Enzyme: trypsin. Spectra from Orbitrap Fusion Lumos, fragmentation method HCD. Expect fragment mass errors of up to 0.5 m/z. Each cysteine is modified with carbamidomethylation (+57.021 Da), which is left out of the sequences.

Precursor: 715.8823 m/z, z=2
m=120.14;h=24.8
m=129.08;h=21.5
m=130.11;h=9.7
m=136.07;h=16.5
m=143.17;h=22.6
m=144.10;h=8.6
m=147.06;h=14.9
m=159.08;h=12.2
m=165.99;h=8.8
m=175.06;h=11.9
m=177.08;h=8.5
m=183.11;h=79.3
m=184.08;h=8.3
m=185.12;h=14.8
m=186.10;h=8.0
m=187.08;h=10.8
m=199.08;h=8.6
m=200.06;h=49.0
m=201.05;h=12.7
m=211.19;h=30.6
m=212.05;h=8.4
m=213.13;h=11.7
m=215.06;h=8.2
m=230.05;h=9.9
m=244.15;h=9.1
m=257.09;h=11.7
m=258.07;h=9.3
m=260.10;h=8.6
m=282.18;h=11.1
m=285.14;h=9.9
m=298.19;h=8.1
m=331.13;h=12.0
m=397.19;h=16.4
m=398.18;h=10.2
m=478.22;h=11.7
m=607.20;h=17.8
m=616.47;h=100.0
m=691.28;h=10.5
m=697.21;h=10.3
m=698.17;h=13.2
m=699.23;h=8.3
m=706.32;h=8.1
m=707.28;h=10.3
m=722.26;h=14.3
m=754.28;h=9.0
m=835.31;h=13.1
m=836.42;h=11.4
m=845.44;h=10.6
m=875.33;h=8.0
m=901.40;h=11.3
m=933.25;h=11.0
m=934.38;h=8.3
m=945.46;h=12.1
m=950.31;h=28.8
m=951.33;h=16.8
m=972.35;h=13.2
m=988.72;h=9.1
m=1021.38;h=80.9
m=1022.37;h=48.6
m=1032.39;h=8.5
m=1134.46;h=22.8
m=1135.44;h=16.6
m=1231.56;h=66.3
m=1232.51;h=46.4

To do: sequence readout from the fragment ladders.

For the precursor at m/z 715.8823 in charge state 2+, the neutral mass is 1429.750 Da.

y ions read from the C-terminal end; the starting point is water plus a proton (19.018):
y1 147.06: +128.04 = K/Q
y2 260.10: +113.04 = L/I
y3 331.13: +71.03 = A
y4 478.22: +147.09 = F
y5 607.20: +128.98 = E
y6 722.26: +115.06 = D
y7 835.31: +113.05 = L/I
y8 950.31: +115.00 = D
y9 1021.38: +71.07 = A
y10 1134.46: +113.08 = L/I
y11 1231.56: +97.10 = P
Step from the last y ion to MH+: 199.20 = possibly A + K/Q (order not shown)

The steps fix {199.20}PLADLDEFAL(K/Q), where a mass stands for residues that they leave open. I and L are not distinguished.

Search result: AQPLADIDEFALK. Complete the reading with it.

Gap 199.20 -> AQ (199.096)
The peptide's calculated mass is 1429.745 Da.

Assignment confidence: 0.99
Peaks accounted for: 147.06 = y1 | 260.10 = y2 | 331.13 = y3 | 478.22 = y4 | 607.20 = y5 | 722.26 = y6 | 835.31 = y7 | 950.31 = y8 | 1021.38 = y9 | 1134.46 = y10 | 1231.56 = y11 | 616.47 = y11 2+ | 200.06 = b2 | 691.28 = b7-H2O | 951.33 = y8 iso1 | 1022.37 = y9 iso1 | 1135.44 = y10 iso1 | 1232.51 = y11 iso1